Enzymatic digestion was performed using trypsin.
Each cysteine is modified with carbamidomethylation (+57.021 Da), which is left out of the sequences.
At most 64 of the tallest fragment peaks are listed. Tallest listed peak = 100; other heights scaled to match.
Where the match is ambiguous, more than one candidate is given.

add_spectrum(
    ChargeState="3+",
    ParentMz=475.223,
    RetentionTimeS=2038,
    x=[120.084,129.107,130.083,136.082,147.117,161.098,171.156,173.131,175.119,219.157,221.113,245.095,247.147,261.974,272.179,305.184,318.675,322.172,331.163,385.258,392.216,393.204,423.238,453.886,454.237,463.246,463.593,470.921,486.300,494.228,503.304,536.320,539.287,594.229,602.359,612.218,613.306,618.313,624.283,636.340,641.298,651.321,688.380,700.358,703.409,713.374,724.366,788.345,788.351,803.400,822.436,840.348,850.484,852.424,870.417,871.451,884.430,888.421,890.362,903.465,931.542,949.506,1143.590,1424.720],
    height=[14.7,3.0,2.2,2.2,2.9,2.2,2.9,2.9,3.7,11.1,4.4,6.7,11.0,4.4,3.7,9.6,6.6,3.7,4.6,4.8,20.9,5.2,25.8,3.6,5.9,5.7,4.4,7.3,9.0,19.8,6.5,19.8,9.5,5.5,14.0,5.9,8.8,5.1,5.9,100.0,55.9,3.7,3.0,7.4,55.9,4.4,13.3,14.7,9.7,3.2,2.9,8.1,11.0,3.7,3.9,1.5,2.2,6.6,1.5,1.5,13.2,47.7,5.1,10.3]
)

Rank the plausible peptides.
KSDYFM(ox)PFSTGK (0.99)

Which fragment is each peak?
imm F (120.084); y(1) (147.117); y(3) (305.184); y(6)++ (318.675); b(3) (331.163); y(4) (392.216); b(4) (494.228); y(5) (539.287); a(5) (613.306); y(6) (636.340); b(5) (641.298)

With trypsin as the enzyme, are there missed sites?
No cut occurred after K1, so the count is 1.